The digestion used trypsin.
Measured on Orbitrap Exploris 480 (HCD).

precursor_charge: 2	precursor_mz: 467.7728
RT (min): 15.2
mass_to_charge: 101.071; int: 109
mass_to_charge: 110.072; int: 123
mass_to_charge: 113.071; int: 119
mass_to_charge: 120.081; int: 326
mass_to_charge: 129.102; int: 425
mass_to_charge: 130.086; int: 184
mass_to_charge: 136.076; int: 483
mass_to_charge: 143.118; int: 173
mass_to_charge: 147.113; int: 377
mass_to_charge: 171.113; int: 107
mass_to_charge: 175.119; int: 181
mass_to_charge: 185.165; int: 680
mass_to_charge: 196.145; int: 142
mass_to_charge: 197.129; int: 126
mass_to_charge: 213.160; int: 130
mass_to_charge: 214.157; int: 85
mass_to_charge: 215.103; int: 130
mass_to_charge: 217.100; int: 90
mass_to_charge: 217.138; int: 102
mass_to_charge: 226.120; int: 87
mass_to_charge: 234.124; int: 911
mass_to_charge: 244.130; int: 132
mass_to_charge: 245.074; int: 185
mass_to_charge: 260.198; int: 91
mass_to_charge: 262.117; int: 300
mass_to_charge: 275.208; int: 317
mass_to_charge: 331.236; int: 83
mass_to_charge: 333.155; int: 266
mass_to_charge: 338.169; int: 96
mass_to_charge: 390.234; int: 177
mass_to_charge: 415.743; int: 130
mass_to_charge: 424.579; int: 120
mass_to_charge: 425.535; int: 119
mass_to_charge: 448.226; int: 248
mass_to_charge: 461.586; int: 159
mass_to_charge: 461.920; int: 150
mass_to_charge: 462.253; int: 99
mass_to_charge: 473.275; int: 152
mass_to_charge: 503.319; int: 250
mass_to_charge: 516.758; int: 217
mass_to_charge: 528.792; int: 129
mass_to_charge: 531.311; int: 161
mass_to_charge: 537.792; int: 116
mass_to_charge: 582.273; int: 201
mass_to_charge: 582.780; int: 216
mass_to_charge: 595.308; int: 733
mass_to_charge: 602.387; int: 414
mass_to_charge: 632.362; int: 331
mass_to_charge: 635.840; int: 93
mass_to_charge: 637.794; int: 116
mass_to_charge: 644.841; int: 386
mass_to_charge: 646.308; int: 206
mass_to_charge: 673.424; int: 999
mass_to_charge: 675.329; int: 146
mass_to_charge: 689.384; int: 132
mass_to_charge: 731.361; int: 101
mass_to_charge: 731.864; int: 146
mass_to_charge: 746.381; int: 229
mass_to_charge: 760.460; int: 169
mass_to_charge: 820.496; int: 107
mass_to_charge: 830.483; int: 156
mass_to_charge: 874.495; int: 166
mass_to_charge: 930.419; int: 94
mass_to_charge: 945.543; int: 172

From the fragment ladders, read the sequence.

The precursor ion at m/z 467.7728 carries charge 2+, so its neutral mass is 933.531 Da.

Start at 19.018 (water plus a proton) and follow the y series from the C-terminus:
y1 147.113: +128.095 = K
y2 275.208: +128.095 = K
y3 390.234: +115.026 = D
y4 503.319: +113.085 = L/I
y5 602.387: +99.068 = V
y6 673.424: +71.037 = A
y7 820.496: +147.072 = F
Remaining mass between the last y ion and MH+: 114.04 = N

The b series is read from the N-terminus and starts from a proton (1.007):
b2 262.117: +261.110 = a gap that could be F + N
b3 333.155: +71.038 = A

The match is the peptide NFAVIDKK. Its calculated mass is 933.528 Da. Note that the steps do not separate L from I.

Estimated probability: 99%
Peak assignments: y1 147.113; y2 275.208; y3 390.234; y4 503.319; y5 602.387; y6 673.424; y7 820.496; b2 262.117; b3 333.155; y1-H2O 129.102; y1-NH3 130.086; a2 234.124; imm(F) 120.081
Probable co-eluting peptide: IVDEANKTAEALK [z=3] - b2 213.160; y2 260.198; y3 331.236; y5 531.311; y6 632.362; y7 760.460; y8 874.495